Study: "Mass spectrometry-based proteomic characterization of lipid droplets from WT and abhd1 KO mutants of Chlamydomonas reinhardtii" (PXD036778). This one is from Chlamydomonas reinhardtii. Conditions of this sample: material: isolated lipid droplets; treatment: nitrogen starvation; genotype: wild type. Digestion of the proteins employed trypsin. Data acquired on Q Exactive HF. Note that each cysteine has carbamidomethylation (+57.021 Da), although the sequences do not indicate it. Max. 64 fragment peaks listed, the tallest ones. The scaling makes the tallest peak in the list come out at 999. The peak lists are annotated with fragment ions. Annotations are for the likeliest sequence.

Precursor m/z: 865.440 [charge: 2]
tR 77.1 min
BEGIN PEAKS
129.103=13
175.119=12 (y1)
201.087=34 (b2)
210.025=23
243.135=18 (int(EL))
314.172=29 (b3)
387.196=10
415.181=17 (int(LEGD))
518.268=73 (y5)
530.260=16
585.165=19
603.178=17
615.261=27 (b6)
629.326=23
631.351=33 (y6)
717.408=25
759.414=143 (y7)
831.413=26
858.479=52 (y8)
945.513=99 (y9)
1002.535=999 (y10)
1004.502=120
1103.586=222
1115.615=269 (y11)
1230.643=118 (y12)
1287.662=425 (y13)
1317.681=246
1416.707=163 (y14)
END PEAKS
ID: AELEGDIGSVQIGSQAR (almost certain)
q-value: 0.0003
Measured neutral mass: 1728.865 Da
Residues the ladder does not order: A1-E2, G13-A16